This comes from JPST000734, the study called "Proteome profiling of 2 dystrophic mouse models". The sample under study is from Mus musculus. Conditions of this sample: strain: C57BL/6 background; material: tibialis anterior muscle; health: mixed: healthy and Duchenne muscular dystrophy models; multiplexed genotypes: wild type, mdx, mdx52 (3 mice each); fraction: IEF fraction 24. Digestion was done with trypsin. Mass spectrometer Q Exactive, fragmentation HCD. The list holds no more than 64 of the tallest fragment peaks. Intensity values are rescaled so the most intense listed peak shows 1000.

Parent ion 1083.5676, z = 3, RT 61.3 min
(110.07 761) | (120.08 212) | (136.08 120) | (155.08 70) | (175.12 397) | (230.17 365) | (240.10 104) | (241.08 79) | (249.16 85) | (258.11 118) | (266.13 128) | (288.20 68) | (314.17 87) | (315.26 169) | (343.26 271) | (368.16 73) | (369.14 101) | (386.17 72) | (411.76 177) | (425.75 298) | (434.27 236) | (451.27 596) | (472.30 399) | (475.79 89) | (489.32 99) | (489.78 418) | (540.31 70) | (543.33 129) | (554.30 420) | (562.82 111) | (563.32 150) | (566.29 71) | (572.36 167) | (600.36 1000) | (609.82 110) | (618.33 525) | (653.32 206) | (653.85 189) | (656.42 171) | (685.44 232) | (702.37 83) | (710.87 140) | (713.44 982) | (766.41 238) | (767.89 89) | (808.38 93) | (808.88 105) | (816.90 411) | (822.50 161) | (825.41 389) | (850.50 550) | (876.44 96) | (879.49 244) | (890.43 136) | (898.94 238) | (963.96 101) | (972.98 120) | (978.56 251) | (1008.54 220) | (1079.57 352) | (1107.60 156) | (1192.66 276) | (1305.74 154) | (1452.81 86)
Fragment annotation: 175.12: y1; 288.20: y2; 451.27: y3; 566.29: y4; 653.32: y5; 766.41: y6; 879.49: y7; 1008.54: y8; 1079.57: y9; 1192.66: y10; 1305.74: y11; 1452.81: y12; 343.26: b1; 472.30: b2; 600.36: b3; 713.44: b4; 850.50: b5; 425.75: b5++; 978.56: b6; 489.78: b6++; 1107.60: b7; 554.30: b7++; 618.33: b8++; 653.85: b9++; 710.87: b10++; 767.89: b11++; 825.41: b12++; 898.94: b13++; 609.82: b8-NH3++; 816.90: b12-NH3++; 890.43: b13-NH3++; 963.96: b14-NH3++; 315.26: a1; 572.36: a3; 685.44: a4; 822.50: a5; 240.10: int EQ-H2O; 258.11: int EQ; 266.13: int HQ; 314.17: int LAE; 368.16: int QEQ-H2O; 386.17: int QEQ; 110.07: imm(H); 120.08: imm(F); 136.08: imm(Y); 230.17: whole tag
Call: (+229.16)-IEQLHQEQANNDFFLLAELLSDYIR - very high, 99%
PTMs: a TMT 6/10/11-plex tag on the N-terminus; Molecular formula: C144[13C]4H227N36[15N]O45; Calculated monoisotopic mass: 3247.6716 Da; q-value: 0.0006; Protein match: Sorting nexin-1 (Snx1, Q3TI63); Location: 377-401; Protein's organism: Mus musculus; Order taken from the database: none